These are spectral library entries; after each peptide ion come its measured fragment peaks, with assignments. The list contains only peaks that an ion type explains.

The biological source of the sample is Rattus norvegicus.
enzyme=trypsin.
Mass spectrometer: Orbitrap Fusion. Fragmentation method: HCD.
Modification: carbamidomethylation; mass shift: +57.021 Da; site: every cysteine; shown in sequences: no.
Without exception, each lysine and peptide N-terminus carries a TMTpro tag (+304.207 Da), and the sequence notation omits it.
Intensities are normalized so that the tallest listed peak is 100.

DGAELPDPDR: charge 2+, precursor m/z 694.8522
158.092 1 y1-17
175.119 34 y1
185.092 1 PD-28 internal
213.087 3 PD internal
273.119 3 y2-17
290.146 2 y2
305.215 2 tag ion
369.188 2 y3-18
370.172 10 y3-17
387.199 100 y3
420.242 8 b1
477.263 2 b2
485.199 1 y4-17
520.305 2 a3
548.300 5 b3
582.252 3 y5-17
599.279 2 y5
649.347 2 a4
677.343 18 b4
712.362 4 y6
762.431 3 a5
790.427 9 b5
969.464 10 y9
1002.506 13 b7
ID confidence: 0.99

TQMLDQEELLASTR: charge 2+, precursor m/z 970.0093
158.092 8 y1-17
175.119 33 y1
259.092 6 EE internal
259.140 8 y2-17
276.166 10 y2
305.214 24 tag ion
346.172 7 y3-17
363.199 15 y3
378.267 12 a1
387.151 6 QEE internal
406.262 41 b1
434.236 18 y4
516.310 6 b2-18
534.320 37 b2
547.320 16 y5
637.366 16 a3
660.404 39 y6
665.361 35 b3
778.445 26 b4
789.446 31 y7
893.472 46 b5
918.489 9 y8
961.003 11 prec-18(2+)
1021.531 11 b6
1028.537 19 y9-18
1029.525 16 y9-17
1046.547 100 y9
1150.573 10 b7
1161.574 21 y10
1274.660 20 y11
1279.616 19 b8
1392.700 8 b9
1405.698 15 y12
1516.737 9 y13-17
1533.760 11 y13
ID confidence: 0.99

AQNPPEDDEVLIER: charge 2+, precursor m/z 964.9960
175.119 40 y1
245.076 5 ED internal
287.134 5 y2-17
304.161 16 y2
305.214 29 tag ion
348.256 27 a1
376.251 73 b1
417.246 7 y3
439.182 6 PPED internal
476.315 13 a2
504.309 48 b2
530.329 8 y4
554.208 11 PPEDD internal
590.357 24 a3
601.325 6 b3-17
618.352 100 b3
629.397 23 y5
656.323 16 y11(2+)
683.251 15 PPEDDE internal
715.404 12 b4
740.427 4 y6-18
758.439 61 y6
856.443 5 y7-17
873.465 50 y7
955.989 8 prec-18(2+)
956.484 11 prec-17(2+)
971.466 6 y8-17
988.492 18 y8
1056.526 7 b7
1214.587 22 y10
1293.629 10 y11-18
1300.597 8 b9
1311.640 85 y11
1408.661 5 y12-17
1425.681 17 y12
1536.714 8 y13-17
1553.745 5 y13
ID confidence: 0.99